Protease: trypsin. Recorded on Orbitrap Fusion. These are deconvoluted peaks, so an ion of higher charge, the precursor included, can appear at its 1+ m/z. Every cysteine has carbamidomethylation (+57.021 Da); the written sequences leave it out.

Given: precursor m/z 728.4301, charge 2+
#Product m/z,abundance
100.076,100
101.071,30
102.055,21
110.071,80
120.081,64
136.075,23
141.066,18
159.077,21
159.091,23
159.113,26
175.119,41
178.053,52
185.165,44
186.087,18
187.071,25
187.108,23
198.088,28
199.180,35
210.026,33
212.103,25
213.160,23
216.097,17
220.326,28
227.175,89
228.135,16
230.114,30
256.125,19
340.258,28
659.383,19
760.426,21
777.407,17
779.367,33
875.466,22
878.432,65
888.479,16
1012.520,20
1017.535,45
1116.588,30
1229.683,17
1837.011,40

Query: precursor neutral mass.
1454.846 Da, obtained as 2 × (m/z − 1.00728).

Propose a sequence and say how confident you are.
1) LLLVEQTAQTLAR (0.99)

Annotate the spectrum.
Q immonium at 101.071; E immonium at 102.055; y1 at 175.119; a2 at 199.180; b2 at 227.175; b3 at 340.258; y6 at 659.383; y7 at 760.426; y8 at 888.479; y9 at 1017.535; y10 at 1116.588; y11 at 1229.683

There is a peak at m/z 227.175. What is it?
m/z 227.175 is b2: the first 2 residues (LL), charge 1+.

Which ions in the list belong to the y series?
y1, y6, y7, y8, y9, y10 and y11.

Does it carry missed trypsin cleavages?
No site was missed.